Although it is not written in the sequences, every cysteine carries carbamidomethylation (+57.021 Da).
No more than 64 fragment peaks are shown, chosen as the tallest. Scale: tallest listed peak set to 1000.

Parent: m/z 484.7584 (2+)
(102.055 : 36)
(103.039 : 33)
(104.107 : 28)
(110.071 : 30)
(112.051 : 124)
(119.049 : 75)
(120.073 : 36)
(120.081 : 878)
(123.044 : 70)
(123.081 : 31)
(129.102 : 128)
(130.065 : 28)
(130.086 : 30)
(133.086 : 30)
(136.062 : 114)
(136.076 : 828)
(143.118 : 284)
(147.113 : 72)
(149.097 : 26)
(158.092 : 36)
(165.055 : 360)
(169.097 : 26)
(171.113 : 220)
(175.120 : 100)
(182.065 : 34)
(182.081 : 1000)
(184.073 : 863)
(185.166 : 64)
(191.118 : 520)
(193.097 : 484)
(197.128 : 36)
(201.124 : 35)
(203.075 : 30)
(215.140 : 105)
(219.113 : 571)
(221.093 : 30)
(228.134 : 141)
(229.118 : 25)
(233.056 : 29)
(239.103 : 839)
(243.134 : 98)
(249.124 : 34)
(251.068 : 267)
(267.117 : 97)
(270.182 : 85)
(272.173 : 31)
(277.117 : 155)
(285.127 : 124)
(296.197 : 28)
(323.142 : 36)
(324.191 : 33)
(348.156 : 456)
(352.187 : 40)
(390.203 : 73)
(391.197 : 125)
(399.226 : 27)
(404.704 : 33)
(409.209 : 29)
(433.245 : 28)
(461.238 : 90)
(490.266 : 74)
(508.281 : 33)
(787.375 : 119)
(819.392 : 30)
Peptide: AFELVGLGY (prob. 99%)
PTMs: none | Precursor mass error: +0.8 ppm | Cleavages seen: 7 of 8 | Species: Chlorella vulgaris | Peptide ends: one end was not made by the enzyme
Peak identities:
182.081	y1
120.081	imm F
239.103	y2
136.076	imm Y
219.113	b2
191.118	a2
348.156	b3
143.118	int GL-CO
171.113	int GL
277.117	int FE
228.134	int GLG
391.197	y4-H2O
215.140	int EL-CO
243.134	int EL
461.238	b4
270.182	int LVG
390.203	int FEL
352.187	y3
102.055	imm E
249.124	int FE-CO
508.281	y5
221.093	y2-H2O
409.209	y4
433.245	a4
399.226	int ELVG

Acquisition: The sample was sourced from Chlorella vulgaris. Pellets bead-homogenised in TRIS/NaCl/TCEP buffer with CHAPS rinse; acetone precipitation, TCEP reduction, iodoacetamide alkylation, trypsin digestion, C18 stage-tip desalting; nano-LC reversed-phase C18 245 min gradient on Q Exactive, DDA Top10 HCD, label-free. Sample details: material: whole cells; treatment: spark discharge; extract: pellet; time: directly processed. For digestion, trypsin was used. The fragmentation method was HCD, and the measurements were made on Q Exactive.